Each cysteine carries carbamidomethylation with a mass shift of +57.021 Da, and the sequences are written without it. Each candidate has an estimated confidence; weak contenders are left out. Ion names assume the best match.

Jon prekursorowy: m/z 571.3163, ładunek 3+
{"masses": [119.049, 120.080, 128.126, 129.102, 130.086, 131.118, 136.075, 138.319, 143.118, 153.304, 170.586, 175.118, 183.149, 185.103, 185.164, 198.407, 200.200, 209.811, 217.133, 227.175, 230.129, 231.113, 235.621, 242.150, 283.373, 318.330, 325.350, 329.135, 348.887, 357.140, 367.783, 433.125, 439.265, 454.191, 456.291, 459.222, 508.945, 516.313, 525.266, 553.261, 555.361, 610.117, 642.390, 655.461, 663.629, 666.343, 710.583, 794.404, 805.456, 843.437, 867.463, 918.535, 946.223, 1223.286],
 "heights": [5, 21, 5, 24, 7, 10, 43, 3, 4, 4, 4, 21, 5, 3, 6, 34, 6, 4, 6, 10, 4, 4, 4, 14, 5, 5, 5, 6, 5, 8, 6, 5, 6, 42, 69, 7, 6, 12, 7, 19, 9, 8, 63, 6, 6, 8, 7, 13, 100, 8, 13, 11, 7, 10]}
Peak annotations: 175.118 (y1 +R) | 456.291 (y4 +PAL) | 555.361 (y5 +V) | 642.390 (y6 +S) | 805.456 (y7 +Y) | 918.535 (y8 +L) | 242.150 (b2 +IQ) | 794.404 (b8) | 439.265 (y4-NH3) | 357.140 (internal-PSGD) | 454.191 (internal-PPSGD) | 553.261 (internal-PPSGDV) | 136.075 (imm Y)
Best candidate: IQPPSGDVLYSVPALR [strong, 90%]
PTMs: none; Calculated mass: 1710.9305 Da; Precursor error: -2.0 ppm; Share of listed intensity explained: 57%; Cleavages seen: 7 of 15; Source protein: Endostatin domain-containing protein (A0A3Q0KKZ7); Species: Schistosoma mansoni; Observed mass: 1710.927 Da; Order not fixed by the main ion series: I1-Q2, P3-V8, P13-L15

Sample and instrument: The biological material was derived from Schistosoma mansoni. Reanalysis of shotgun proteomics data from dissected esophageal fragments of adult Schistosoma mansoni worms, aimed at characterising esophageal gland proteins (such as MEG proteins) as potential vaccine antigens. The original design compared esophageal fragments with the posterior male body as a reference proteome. Recorded for this sample: material: esophageal fragment of adult worm; time: adult, 45 days after mouse infection. Peptides were produced with trypsin as the protease. Spectrometer: Q Exactive HF.